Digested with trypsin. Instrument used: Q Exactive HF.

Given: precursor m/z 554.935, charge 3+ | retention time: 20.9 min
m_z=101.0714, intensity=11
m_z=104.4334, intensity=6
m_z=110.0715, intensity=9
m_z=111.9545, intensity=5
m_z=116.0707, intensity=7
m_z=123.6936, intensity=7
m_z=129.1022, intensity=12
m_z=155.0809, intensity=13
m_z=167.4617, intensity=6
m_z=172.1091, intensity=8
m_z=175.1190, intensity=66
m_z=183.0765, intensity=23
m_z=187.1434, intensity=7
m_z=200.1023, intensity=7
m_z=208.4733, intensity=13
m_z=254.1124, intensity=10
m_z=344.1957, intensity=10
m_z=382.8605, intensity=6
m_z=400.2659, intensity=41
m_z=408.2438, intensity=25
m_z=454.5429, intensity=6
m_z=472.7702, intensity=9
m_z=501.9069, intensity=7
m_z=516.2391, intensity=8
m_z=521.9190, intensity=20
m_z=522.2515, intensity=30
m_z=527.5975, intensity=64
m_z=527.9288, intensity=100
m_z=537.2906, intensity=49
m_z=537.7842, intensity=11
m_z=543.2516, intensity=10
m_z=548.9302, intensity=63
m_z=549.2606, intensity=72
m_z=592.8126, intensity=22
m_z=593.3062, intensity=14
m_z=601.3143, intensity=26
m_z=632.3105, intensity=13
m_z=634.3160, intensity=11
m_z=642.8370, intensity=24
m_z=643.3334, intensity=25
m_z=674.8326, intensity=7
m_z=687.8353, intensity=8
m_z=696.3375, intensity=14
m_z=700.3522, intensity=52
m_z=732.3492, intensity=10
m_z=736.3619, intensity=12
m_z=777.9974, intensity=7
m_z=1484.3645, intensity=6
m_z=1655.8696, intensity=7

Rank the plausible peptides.
QADM[Oxidation]QEEKNRIER (99%)

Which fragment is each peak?
101.0714 is a1, 172.1091 is a2, 175.1190 is y1, 183.0765 is b2-17, 200.1023 is b2, 344.1957 is y5^2, 408.2438 is y6^2, 472.7702 is y7^2, 537.2906 is y8^2, 548.9302 is p-18^3, 549.2606 is p-17^3, 592.8126 is y9-17^2, 601.3143 is y9^2, 642.8370 is y10-64^2, 643.3334 is y10-64^2 13C, 674.8326 is y10^2, 700.3522 is y11-64^2, 732.3492 is y11^2

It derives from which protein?
Puromycin-sensitive aminopeptidase (NPEPPS, P55786), residues 769 to 781.

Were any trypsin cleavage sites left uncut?
Yes; the enzyme missed 2, after K8 and R10.

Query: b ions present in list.
b2.